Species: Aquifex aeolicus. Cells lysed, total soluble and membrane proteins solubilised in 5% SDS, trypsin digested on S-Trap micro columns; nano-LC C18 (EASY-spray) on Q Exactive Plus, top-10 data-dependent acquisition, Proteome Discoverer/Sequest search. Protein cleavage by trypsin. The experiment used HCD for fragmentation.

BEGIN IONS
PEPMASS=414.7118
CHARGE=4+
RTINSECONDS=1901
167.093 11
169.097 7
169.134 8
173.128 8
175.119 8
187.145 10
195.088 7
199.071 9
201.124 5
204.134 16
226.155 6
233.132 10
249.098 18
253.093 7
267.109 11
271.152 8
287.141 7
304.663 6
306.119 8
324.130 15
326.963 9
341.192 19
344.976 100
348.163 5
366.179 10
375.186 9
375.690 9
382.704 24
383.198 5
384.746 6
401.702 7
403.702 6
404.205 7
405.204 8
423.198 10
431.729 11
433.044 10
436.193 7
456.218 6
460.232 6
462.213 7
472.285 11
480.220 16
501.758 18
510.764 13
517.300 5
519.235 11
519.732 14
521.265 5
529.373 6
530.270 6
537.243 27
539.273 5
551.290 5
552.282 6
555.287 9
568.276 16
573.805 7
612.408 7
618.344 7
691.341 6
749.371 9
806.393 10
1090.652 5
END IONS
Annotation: y2+ = 204.134 | y3+ = 341.192 | y4+ = 456.218 | y5+ = 555.287 | y6+ = 749.371 | y6++ = 375.186 | y7+ = 806.393 | y7++ = 403.702 | y8++ = 460.232 | y9++ = 510.764 | y10++ = 539.273 | b2+ = 267.109 | b3+ = 366.179 | b4+ = 480.220 | y9-H2O++ = 501.758 | y10-H2O++ = 530.270 | b2-H2O+ = 249.098 | b3-H2O+ = 348.163 | b4-H2O+ = 462.213 | y7++ iso1 = 404.205
First choice: EHVNVGTIGH(+57.02)VDHGK, about even; or (+57.02)-EHVNVGTIGHVDHGK, less likely
The doubt is over which residue is modified.